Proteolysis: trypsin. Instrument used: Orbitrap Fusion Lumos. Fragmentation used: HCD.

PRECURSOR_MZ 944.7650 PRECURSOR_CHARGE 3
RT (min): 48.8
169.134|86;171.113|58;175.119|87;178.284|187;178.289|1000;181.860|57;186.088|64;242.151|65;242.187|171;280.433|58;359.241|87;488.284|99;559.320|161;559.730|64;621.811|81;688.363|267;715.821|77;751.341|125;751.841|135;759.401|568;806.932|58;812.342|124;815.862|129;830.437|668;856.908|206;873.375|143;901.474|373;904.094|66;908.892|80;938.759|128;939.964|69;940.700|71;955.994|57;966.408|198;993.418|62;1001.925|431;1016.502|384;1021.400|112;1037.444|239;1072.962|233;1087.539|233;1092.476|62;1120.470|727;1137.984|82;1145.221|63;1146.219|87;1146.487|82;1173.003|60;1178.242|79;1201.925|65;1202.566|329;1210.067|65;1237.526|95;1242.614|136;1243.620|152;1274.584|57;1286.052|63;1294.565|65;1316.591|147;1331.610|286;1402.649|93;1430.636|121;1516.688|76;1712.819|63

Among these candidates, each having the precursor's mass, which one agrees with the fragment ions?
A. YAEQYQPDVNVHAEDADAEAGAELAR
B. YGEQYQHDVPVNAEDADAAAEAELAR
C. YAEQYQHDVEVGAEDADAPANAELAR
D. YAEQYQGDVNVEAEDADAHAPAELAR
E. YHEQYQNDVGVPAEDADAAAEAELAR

B
Ion matches (b and y): 6 for A, 31 for B, 6 for C, 6 for D and 25 for E.

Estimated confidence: near certain
Matched peaks: 175.119 = y1, 359.241 = y3, 488.284 = y4, 559.320 = y5, 688.363 = y6, 759.401 = y7, 830.437 = y8, 901.474 = y9, 1016.502 = y10, 1087.539 = y11, 1202.566 = y12, 1331.610 = y13, 1402.649 = y14, 1516.688 = y15, 1712.819 = y17, 856.908 = y17++, 1021.400 = b8, 1120.470 = b9, 1316.591 = b11, 1430.636 = b12, 715.821 = b12++, 751.341 = b13++, 815.862 = b14++, 873.375 = b15++, 908.892 = b16++, 966.408 = b17++, 1001.925 = b18++, 1037.444 = b19++, 1072.962 = b20++, 1173.003 = b22++, 1237.526 = b23++, 993.418 = b18-NH3++, 1092.476 = a9, 938.759 = p-H2O+++, 186.088 = int(NA), 751.841 = b13++ isotope